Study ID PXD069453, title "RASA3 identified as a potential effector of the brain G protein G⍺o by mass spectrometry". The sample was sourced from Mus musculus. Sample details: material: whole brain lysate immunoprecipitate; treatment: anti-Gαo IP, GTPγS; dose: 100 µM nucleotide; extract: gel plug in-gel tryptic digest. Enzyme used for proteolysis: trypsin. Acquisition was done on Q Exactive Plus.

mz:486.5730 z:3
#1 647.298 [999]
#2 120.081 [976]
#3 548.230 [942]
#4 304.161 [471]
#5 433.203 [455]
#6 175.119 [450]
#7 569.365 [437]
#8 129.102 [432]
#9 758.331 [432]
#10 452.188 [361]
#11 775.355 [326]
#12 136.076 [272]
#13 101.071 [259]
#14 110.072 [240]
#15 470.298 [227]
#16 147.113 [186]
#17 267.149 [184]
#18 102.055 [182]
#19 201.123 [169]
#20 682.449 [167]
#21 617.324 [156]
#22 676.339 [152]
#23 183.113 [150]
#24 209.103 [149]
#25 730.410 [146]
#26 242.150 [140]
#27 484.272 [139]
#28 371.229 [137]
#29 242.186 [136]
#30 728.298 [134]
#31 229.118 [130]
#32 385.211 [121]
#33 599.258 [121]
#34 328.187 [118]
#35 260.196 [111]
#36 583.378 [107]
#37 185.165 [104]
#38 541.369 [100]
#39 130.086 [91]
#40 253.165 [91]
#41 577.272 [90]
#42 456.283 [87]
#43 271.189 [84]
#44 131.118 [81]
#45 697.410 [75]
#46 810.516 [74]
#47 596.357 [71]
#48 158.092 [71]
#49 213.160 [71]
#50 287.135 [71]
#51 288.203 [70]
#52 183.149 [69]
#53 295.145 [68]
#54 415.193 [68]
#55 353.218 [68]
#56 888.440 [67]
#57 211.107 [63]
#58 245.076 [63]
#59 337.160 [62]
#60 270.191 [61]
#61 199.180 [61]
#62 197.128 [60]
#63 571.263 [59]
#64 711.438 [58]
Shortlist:
#1 HAQDFELNNELK (almost certain)
Calculated mass: 1456.6947 Da
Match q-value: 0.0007
Source protein: Ras-specific guanine nucleotide-releasing factor 2 (Rasgrf2, P70392)
Position in protein: 881-892
Organism: Mus musculus
Assignments:
#1 647.298 [999] = b11-H2O++
#2 120.081 [976] = imm(F)
#3 548.230 [942] = none
#4 304.161 [471] = none
#5 433.203 [455] = none
#6 175.119 [450] = none
#7 569.365 [437] = none
#8 129.102 [432] = y1-H2O+
#9 758.331 [432] = none
#10 452.188 [361] = b4+
#11 775.355 [326] = none
#12 136.076 [272] = none
#13 101.071 [259] = imm(Q)
#14 110.072 [240] = imm(H)
#15 470.298 [227] = none
#16 147.113 [186] = y1+
#17 267.149 [184] = none
#18 102.055 [182] = imm(E)
#19 201.123 [169] = none
#20 682.449 [167] = none
#21 617.324 [156] = y5+
#22 676.339 [152] = none
#23 183.113 [150] = none
#24 209.103 [149] = b2+
#25 730.410 [146] = y6+
#26 242.150 [140] = none
#27 484.272 [139] = none
#28 371.229 [137] = y3-H2O+
#29 242.186 [136] = y2-H2O+
#30 728.298 [134] = b6+
#31 229.118 [130] = none
#32 385.211 [121] = none
#33 599.258 [121] = b5+
#34 328.187 [118] = none
#35 260.196 [111] = y2+
#36 583.378 [107] = none
#37 185.165 [104] = none
#38 541.369 [100] = none
#39 130.086 [91] = y1-NH3+
#40 253.165 [91] = none
#41 577.272 [90] = none
#42 456.283 [87] = none
#43 271.189 [84] = none
#44 131.118 [81] = none
#45 697.410 [75] = none
#46 810.516 [74] = none
#47 596.357 [71] = none
#48 158.092 [71] = none
#49 213.160 [71] = none
#50 287.135 [71] = none
#51 288.203 [70] = none
#52 183.149 [69] = none
#53 295.145 [68] = none
#54 415.193 [68] = none
#55 353.218 [68] = none
#56 888.440 [67] = none
#57 211.107 [63] = none
#58 245.076 [63] = none
#59 337.160 [62] = b3+
#60 270.191 [61] = none
#61 199.180 [61] = none
#62 197.128 [60] = none
#63 571.263 [59] = a5+
#64 711.438 [58] = none